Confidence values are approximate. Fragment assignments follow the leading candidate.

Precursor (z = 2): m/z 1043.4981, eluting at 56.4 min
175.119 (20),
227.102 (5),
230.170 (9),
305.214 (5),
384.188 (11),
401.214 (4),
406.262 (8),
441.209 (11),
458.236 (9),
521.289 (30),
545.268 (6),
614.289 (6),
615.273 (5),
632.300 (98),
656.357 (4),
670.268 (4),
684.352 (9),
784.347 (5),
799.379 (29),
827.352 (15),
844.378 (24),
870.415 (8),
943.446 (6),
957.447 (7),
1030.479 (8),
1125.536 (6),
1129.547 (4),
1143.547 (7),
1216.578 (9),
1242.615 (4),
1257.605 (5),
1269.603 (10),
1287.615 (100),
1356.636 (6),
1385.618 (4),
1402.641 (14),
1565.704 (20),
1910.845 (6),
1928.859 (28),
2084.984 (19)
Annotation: 175.119 y1 +R, 401.214 y3 +PE, 458.236 y4 +G, 545.268 y5 +S, 632.300 y6 +S, 844.378 y8 +PD, 943.446 y9 +V, 1030.479 y10 +S, 1129.547 y11 +V, 1216.578 y12 +S, 1287.615 y13 +A, 1402.641 y14 +N[Deamidated], 1565.704 y15 +Y, 406.262 b1 +[TMTpro]-T, 521.289 b2 +D, 684.352 b3 +Y, 799.379 b4 +N[Deamidated], 870.415 b5 +A, 957.447 b6 +S, 1143.547 b8 +VS, 1242.615 b9 +V, 384.188 y3-NH3, 441.209 y4-NH3, 614.289 y6-H2O, 615.273 y6-NH3, 827.352 y8-NH3, 1269.603 y13-H2O, 1385.618 y14-NH3, 1125.536 b8-H2O, 656.357 a3, 227.102 internal-PE, 305.214 tag ion
Likeliest peptide: [TMTpro]-TDYN[Deamidated]ASVSVPDSSGPER
Match probability: 0.99
Chemical formula: C81[13C]7H137N21[15N]2O35
Calculated monoisotopic mass: 2084.9823 Da
Precursor error: -0.3 ppm
Explained intensity: 86%
Bond coverage: 14 of 16
Source protein: Heterogeneous nuclear ribonucleoprotein K (Hnrnpk, P61979)

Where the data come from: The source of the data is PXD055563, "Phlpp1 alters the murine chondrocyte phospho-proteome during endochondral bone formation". The origin of the sample is Mus musculus. The sample: material: chondrocytes; extract: total protein (unenriched); fraction: 08. Protease for the digest: trypsin. Acquired on Orbitrap Fusion Lumos.